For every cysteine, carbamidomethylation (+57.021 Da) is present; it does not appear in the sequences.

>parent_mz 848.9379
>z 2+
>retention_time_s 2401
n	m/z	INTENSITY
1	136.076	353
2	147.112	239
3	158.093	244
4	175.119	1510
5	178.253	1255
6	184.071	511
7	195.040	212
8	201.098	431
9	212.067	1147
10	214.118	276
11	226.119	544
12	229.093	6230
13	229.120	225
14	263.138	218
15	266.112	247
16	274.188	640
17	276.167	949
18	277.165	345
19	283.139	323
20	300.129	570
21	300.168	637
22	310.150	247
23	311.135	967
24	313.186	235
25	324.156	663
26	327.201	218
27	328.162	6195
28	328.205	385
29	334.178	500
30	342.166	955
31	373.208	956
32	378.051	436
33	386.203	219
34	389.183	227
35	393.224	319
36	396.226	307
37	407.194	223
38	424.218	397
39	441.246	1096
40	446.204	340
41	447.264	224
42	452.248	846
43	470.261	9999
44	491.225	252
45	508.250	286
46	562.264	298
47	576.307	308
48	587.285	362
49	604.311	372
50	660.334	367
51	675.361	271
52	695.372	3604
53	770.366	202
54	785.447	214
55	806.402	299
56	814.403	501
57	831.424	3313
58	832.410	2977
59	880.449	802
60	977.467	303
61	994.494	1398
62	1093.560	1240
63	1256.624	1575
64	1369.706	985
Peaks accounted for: imm(Y) (136.076); y1 (147.112); a2 (201.098); b2-NH3 (212.067); NV internal (214.118); QP internal (226.119); b2 (229.093); YV internal (263.138); GQP internal (283.139); NGQ internal (300.129); a3 (300.168); b3-H2O (310.150); b3-NH3 (311.135); PPE internal (324.156); NVL internal (327.201); b3 (328.162); y3 (373.208); b4-NH3 (424.218); b4 (441.246); y4-H2O (452.248); y4 (470.261); b5-NH3 (587.285); b5 (604.311); y6 (695.372); y7-NH3 (806.402); y8 (880.449); y9-NH3 (977.467); y9 (994.494); y10 (1093.560); y11 (1256.624); y12 (1369.706)
ID: NNVLYVNGQPQPPEK
P(correct): 99%
Other possibilities: nothing close
Modified residues: none
Chemical formula: C75H117N21O24
Intensity explained: 69%
Bonds covered: 10 of 14
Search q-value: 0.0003
Observed mass: 1695.861 Da

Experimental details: The sample originates from Moorella thermoacetica ATCC 39073. Experimental condition: strain: ATCC 39073. Proteins were subjected to digestion with trypsin. Fragmentation: HCD; instrument: Orbitrap Fusion Lumos.